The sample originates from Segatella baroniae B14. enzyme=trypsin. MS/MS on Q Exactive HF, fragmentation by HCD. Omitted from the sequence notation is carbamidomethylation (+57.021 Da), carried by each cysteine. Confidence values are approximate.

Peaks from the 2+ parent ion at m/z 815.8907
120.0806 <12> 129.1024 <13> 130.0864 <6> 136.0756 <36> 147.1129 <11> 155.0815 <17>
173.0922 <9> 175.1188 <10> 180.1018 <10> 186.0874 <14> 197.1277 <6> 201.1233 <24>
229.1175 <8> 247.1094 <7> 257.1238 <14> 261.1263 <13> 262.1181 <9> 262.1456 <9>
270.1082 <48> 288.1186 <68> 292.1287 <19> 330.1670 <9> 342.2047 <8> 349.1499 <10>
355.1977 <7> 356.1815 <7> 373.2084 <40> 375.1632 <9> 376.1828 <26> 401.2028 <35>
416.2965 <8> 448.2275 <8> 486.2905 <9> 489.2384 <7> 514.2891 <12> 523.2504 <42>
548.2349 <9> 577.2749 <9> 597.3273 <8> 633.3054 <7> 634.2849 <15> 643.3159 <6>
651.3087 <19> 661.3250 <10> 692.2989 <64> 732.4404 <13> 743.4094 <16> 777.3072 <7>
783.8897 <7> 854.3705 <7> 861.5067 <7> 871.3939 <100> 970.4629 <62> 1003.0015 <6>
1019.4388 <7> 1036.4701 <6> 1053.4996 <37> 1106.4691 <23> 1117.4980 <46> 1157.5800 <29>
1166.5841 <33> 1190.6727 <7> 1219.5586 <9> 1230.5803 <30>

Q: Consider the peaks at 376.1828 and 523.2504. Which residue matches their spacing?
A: That is a gap of 147.0676, so it matches phenylalanine (F) (residue mass 147.0684).

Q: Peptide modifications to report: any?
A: Yes, oxidation on M6.

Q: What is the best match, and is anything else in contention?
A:
- ATDILM[+15.9949]VGYQFNDK 99%

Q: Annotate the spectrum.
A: 120.0806 [immonium F]; 129.1024 [y1-H2O]; 130.0864 [y1-NH3]; 136.0756 [immonium Y]; 147.1129 [y1]; 155.0815 [b2-H2O]; 173.0922 [b2]; 201.1233 [internal DI-CO]; 229.1175 [internal DI]; 247.1094 [internal M[+15.9949]V]; 261.1263 [internal LM[+15.9949]]; 262.1181 [internal FN]; 270.1082 [b3-H2O]; 288.1186 [b3]; 292.1287 [internal YQ]; 330.1670 [internal TDI]; 342.2047 [internal DIL]; 349.1499 [internal GYQ]; 373.2084 [a4]; 376.1828 [y3]; 401.2028 [b4]; 486.2905 [a5]; 489.2384 [internal DILM[+15.9949]]; 514.2891 [b5]; 523.2504 [y4]; 597.3273 [b6-CH4SO]; 633.3054 [y5-H2O]; 634.2849 [y5-NH3]; 643.3159 [b6-H2O]; 651.3087 [y5]; 661.3250 [b6]; 783.8897 [precursor-CH4SO^2]; 854.3705 [y7-NH3]; 871.3939 [y7]; 970.4629 [y8]; 1053.4996 [y9-CH4SO]; 1117.4980 [y9]; 1166.5841 [y10-CH4SO]; 1230.5803 [y10]